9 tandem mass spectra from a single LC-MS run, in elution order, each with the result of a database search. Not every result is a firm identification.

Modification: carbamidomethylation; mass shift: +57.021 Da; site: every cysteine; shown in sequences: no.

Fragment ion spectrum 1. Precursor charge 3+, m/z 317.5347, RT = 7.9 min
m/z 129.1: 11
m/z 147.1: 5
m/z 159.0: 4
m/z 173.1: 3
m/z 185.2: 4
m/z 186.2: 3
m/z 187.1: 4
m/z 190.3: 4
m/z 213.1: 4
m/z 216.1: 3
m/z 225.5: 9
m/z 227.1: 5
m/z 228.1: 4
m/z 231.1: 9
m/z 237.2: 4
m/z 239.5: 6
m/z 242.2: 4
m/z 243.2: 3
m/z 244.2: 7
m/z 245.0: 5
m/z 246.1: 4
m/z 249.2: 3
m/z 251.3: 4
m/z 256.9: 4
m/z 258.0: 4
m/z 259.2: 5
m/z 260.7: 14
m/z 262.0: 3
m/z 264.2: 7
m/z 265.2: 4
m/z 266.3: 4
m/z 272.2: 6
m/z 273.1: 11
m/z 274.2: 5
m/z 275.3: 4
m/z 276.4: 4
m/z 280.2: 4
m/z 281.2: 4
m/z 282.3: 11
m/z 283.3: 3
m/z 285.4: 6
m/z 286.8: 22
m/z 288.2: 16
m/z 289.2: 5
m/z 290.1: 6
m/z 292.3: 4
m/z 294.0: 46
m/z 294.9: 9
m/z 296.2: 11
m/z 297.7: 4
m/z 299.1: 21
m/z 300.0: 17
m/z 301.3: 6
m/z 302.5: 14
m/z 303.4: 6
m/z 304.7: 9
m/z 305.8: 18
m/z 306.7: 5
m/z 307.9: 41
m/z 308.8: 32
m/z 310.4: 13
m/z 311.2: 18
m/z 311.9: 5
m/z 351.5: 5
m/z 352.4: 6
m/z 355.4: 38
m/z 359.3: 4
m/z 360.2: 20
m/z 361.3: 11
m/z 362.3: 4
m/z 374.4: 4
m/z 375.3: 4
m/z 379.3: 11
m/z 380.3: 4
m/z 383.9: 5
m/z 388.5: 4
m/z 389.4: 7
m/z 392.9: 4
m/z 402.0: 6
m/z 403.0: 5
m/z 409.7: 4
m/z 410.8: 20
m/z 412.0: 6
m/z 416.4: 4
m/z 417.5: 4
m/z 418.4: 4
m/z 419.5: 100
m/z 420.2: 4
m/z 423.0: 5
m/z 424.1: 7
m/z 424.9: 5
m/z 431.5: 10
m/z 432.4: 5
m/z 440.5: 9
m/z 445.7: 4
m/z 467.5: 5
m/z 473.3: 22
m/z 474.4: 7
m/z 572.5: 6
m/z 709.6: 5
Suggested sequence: IKHVLRNA
ID confidence: fairly confident
Other contenders: none
Assigned peaks: 242.2 = b2, 286.8 = y5 2+, 296.2 = b5 2+, 355.4 = y6 2+, 360.2 = y3, 379.3 = b3, 380.3 = b3 13C, 419.5 = y7 2+, 431.5 = b7 2+, 473.3 = y4, 474.4 = y4 13C

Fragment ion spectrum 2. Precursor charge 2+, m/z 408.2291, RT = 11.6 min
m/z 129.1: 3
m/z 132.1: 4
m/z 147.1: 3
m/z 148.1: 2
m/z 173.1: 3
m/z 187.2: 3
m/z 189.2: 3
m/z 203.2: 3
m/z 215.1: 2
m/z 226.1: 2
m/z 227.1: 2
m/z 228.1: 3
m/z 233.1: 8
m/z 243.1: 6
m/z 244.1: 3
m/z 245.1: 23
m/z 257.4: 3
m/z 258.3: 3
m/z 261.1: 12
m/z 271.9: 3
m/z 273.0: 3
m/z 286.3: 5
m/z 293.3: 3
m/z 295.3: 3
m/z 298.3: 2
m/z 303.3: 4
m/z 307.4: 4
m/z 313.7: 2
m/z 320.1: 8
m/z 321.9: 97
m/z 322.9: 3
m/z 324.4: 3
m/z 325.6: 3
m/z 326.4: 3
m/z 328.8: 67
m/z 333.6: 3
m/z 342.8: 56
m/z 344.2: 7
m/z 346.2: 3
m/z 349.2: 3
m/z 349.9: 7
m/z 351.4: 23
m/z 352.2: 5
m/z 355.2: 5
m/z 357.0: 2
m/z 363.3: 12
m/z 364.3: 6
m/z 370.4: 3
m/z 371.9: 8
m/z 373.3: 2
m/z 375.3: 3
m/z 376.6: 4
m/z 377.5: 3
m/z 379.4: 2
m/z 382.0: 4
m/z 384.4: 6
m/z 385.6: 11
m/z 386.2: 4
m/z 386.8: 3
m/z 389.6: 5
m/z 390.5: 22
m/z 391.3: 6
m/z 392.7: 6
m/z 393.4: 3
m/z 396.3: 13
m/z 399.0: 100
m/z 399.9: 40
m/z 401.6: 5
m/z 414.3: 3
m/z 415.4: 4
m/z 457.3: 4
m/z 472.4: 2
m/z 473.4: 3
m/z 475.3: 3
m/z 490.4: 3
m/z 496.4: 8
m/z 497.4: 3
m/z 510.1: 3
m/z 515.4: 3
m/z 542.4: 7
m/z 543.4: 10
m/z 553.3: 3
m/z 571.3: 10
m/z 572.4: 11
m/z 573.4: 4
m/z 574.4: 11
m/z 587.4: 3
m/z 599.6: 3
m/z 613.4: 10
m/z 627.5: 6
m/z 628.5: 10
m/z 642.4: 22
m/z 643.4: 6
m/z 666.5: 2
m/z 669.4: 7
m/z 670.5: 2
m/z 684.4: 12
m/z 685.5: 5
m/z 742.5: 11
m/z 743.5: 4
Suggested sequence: unidentified

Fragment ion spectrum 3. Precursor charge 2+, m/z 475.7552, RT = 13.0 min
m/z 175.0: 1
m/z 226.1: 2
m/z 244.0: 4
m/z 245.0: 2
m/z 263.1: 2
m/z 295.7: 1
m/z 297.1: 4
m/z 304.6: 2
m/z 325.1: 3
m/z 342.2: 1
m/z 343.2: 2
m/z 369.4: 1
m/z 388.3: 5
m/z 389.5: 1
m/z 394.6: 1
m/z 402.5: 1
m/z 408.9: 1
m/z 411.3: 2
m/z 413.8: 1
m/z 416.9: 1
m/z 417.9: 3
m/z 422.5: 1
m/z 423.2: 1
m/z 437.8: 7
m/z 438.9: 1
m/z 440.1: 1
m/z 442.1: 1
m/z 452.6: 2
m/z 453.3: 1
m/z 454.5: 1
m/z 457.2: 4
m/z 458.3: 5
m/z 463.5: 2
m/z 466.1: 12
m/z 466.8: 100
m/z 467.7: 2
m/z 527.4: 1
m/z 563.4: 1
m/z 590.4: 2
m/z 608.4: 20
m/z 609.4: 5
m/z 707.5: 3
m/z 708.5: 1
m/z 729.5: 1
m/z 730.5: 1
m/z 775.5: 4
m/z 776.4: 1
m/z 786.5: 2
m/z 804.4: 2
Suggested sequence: ENVPNIHK
ID confidence: leaning
Other contenders: none
Assigned peaks: 226.1 = b2-H2O, 244.0 = b2, 304.6 = y5 2+, 325.1 = b3-H2O, 343.2 = b3, 466.8 = prec-H2O 2+, 590.4 = y5-H2O, 608.4 = y5, 609.4 = y5 13C, 707.5 = y6, 708.5 = y6 13C

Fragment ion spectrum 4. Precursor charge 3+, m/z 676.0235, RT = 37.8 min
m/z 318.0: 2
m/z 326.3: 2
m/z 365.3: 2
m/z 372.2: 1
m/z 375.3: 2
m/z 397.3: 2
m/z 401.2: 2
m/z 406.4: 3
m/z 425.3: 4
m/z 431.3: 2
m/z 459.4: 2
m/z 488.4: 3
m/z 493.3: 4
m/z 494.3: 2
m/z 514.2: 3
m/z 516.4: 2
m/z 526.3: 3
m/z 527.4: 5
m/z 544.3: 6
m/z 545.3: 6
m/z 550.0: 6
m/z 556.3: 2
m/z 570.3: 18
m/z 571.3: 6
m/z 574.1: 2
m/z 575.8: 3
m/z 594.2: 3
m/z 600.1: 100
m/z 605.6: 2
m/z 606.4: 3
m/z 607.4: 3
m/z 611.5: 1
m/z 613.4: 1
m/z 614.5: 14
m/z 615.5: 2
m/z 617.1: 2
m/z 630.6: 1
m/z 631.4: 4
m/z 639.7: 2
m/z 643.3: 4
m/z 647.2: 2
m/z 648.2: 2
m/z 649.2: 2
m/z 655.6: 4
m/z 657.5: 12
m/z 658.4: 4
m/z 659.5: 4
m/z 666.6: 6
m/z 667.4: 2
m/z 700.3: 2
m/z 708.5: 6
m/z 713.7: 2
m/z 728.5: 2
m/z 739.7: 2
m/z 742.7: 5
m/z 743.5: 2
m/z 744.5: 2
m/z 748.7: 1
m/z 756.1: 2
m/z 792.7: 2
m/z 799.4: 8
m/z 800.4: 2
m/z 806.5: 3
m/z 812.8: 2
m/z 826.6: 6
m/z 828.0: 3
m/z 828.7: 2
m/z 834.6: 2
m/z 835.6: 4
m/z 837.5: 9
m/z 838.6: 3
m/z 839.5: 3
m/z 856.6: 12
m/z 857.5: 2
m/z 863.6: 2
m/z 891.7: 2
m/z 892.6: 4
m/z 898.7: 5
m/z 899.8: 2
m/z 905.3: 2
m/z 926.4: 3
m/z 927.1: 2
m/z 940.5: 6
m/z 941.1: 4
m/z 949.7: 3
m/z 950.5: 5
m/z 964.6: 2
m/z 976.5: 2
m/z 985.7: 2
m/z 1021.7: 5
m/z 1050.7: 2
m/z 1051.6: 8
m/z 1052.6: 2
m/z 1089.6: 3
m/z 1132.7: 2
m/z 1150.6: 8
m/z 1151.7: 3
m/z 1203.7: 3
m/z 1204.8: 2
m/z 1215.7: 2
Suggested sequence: IDARDIDEATDRVIAGPAK
ID confidence: confident
Other contenders: none
Assigned peaks: 550.0 = y11 2+, 570.3 = y16-H2O 3+, 600.1 = y17 3+, 614.5 = y12 2+, 728.5 = y14 2+, 799.4 = b7, 800.4 = b7 13C, 828.0 = b15 2+, 856.6 = b16 2+, 926.4 = y9, 940.5 = b18 2+

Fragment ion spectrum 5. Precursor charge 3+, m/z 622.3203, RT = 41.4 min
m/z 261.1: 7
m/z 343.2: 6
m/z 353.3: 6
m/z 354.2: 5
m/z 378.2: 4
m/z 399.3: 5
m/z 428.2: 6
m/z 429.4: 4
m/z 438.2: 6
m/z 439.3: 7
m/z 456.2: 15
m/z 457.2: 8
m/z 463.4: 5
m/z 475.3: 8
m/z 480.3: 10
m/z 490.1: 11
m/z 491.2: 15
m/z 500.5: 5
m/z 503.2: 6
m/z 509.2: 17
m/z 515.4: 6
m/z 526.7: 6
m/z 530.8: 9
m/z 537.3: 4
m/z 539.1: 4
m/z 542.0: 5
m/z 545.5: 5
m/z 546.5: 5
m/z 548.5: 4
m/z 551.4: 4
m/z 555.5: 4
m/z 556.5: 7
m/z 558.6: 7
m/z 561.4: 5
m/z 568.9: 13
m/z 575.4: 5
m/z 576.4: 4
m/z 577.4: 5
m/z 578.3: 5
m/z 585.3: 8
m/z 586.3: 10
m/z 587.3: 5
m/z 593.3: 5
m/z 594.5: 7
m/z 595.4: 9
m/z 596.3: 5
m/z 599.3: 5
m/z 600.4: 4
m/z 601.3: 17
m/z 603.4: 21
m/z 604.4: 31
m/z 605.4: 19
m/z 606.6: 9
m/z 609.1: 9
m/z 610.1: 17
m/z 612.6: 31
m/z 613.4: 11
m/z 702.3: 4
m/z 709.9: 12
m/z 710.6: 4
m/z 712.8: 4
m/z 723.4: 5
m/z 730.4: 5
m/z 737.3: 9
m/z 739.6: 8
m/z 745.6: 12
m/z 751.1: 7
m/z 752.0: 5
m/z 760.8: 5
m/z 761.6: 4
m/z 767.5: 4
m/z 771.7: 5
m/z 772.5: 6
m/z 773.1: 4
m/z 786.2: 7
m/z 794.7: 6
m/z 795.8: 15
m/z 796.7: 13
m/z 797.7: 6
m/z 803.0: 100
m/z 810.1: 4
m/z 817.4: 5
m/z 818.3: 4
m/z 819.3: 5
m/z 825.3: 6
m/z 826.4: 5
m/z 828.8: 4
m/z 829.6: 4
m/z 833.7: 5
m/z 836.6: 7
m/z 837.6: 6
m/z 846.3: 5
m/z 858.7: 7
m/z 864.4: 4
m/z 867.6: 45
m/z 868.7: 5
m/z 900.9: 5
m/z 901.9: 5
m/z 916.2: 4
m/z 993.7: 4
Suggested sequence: MEDAGLGIELVEQPVHK
ID confidence: fairly confident
Other contenders: none
Assigned peaks: 261.1 = b2, 480.3 = y4, 530.8 = y9-H2O 2+, 709.9 = y13 2+, 737.3 = y6, 745.6 = y14 2+, 803.0 = y15 2+, 867.6 = y16 2+

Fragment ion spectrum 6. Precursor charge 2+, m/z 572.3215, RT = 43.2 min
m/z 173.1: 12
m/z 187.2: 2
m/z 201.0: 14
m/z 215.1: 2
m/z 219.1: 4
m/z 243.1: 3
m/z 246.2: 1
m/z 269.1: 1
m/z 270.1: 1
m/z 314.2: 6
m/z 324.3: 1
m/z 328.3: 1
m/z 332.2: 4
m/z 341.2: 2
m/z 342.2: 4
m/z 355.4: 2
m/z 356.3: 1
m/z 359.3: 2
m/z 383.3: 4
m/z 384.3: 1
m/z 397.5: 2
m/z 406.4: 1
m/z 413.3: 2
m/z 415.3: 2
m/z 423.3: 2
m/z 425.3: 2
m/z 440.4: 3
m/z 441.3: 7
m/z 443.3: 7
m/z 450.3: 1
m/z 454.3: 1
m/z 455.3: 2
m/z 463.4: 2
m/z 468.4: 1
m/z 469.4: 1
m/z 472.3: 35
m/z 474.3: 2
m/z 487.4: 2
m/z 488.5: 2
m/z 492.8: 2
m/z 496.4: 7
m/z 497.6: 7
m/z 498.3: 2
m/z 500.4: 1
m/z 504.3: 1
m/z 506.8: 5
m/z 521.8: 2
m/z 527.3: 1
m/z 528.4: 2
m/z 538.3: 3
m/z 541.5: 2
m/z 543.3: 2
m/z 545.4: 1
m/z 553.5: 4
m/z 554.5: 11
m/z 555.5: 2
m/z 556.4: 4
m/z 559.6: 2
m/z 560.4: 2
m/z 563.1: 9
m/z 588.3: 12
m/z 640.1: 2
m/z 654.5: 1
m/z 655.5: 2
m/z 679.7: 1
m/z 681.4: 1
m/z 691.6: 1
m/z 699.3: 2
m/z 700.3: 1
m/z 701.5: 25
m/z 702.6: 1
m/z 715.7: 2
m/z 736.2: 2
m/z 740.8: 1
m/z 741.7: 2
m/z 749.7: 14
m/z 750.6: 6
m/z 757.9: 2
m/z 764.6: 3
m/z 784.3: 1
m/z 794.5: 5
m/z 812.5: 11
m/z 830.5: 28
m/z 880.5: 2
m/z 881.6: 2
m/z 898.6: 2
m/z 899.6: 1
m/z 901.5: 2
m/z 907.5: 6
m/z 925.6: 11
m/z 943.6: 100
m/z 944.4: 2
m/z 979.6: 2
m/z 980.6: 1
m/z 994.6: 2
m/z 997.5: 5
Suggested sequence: AEIEEIRGVK
ID confidence: leaning
Other contenders: none
Assigned peaks: 173.1 = a2, 201.0 = b2, 314.2 = b3, 425.3 = b4-H2O, 441.3 = y4-H2O, 443.3 = b4, 472.3 = y8 2+, 554.5 = y5-H2O or b5-H2O, 563.1 = prec-H2O 2+, 701.5 = y6, 702.6 = y6 13C, 812.5 = y7-H2O, 830.5 = y7, 925.6 = y8-H2O, 943.6 = y8, 979.6 = b9-H2O, 997.5 = b9

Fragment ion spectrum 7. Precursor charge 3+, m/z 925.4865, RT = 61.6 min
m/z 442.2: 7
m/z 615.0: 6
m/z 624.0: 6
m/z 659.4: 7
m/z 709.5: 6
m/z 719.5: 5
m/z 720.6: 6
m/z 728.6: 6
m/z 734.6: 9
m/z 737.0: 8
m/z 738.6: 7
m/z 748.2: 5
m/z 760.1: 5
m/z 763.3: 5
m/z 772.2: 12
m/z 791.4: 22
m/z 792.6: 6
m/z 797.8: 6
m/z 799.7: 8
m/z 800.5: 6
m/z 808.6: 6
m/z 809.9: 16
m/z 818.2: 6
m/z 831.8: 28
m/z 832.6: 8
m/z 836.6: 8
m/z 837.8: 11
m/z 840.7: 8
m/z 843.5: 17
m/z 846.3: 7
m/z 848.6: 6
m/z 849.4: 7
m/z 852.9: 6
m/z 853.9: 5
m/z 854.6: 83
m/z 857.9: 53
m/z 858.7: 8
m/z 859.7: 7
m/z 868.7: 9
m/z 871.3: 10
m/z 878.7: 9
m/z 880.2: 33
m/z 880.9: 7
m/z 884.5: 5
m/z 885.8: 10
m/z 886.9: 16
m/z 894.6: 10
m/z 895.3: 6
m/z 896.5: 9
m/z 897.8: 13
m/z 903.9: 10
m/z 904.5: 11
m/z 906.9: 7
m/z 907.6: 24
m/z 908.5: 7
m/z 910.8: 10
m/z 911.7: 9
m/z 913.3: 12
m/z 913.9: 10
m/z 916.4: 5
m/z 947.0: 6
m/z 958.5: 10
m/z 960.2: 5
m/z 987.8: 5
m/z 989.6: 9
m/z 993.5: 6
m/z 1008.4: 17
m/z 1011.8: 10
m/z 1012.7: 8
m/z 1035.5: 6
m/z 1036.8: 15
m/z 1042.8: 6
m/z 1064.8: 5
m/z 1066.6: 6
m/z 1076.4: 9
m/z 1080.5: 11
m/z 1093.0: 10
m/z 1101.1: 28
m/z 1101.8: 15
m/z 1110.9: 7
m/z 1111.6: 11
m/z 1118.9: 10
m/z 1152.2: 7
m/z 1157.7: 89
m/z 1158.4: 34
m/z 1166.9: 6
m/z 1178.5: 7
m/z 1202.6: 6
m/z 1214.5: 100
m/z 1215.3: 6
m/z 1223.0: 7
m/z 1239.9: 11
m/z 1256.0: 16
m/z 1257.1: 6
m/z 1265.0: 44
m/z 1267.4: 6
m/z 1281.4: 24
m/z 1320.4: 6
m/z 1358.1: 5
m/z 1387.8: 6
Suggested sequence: no confident match

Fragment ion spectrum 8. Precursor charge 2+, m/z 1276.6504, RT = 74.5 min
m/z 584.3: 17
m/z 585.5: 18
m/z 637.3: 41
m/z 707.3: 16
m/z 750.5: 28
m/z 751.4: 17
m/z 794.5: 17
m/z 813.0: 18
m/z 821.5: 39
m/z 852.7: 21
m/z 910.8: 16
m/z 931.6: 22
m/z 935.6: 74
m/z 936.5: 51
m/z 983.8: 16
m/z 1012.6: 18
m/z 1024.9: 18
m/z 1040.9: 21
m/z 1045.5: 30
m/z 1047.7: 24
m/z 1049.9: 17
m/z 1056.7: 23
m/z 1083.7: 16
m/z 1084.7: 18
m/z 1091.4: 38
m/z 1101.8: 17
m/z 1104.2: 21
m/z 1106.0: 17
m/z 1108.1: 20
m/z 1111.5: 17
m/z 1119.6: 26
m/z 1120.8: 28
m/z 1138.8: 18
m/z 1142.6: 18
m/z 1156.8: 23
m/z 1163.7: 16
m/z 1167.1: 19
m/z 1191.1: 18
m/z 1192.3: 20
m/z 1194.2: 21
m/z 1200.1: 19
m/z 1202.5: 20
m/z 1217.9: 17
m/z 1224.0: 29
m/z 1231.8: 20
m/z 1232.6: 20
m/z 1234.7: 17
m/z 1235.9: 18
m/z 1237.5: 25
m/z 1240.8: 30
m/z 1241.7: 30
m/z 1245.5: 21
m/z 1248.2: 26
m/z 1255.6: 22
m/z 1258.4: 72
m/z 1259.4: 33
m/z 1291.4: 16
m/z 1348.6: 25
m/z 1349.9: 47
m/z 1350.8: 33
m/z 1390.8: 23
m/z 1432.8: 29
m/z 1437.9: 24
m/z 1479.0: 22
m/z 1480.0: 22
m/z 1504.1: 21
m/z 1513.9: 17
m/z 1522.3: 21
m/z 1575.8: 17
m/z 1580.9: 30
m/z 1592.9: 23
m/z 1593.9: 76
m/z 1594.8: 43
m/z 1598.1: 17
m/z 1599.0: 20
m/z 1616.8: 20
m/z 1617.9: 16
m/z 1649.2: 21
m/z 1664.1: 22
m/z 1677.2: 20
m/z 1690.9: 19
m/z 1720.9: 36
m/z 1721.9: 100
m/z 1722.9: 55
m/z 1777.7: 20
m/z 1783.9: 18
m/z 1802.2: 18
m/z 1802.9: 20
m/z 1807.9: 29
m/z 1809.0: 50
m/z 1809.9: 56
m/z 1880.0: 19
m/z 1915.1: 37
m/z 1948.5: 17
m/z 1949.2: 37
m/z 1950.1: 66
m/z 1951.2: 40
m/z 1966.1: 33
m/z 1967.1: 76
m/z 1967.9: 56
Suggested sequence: unidentified

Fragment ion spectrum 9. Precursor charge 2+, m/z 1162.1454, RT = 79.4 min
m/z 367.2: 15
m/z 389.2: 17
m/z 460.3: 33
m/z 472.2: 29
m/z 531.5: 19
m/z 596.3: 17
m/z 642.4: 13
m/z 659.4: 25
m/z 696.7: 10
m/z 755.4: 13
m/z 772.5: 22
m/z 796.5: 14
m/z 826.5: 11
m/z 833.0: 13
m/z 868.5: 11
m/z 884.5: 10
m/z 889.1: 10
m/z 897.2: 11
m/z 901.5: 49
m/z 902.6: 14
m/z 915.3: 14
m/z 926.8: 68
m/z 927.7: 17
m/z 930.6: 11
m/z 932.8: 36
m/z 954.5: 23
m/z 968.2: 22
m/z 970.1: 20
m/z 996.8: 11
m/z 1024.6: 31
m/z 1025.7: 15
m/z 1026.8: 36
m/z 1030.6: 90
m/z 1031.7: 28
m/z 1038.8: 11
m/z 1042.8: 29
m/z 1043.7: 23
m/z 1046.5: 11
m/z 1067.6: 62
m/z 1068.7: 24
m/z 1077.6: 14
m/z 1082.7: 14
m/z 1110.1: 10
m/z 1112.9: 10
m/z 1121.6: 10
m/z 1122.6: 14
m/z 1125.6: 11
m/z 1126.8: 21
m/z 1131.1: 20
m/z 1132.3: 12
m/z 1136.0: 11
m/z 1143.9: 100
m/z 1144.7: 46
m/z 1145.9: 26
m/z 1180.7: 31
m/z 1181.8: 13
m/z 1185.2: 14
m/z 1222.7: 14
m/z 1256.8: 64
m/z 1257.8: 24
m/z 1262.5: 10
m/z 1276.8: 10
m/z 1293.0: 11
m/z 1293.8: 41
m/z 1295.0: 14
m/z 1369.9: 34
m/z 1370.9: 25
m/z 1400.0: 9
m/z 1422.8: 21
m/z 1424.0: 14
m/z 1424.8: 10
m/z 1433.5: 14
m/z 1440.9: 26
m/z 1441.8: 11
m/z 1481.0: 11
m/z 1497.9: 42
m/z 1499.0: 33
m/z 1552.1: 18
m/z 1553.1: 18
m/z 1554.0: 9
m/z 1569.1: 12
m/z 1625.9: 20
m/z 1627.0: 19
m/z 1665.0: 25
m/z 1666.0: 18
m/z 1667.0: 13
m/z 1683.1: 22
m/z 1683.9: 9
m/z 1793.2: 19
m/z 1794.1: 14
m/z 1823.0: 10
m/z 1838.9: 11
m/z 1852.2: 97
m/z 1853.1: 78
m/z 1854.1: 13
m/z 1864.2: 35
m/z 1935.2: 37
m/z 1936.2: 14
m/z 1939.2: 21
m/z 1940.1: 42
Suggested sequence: no reliable match

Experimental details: Sample: Bacillus subtilis subsp. subtilis str. 168. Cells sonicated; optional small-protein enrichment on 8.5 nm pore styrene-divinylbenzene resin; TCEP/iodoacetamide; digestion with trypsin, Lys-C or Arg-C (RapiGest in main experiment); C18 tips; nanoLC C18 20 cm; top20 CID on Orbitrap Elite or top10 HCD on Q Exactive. Recorded for this sample: strain: 168 trp+; material: cells (intracellular proteins); extract: Lys-C digest; method: LTQ Orbitrap Elite, CID. Proteins were cut into peptides with trypsin. Fragmented using CID. Expect fragment mass errors of up to 0.5 m/z.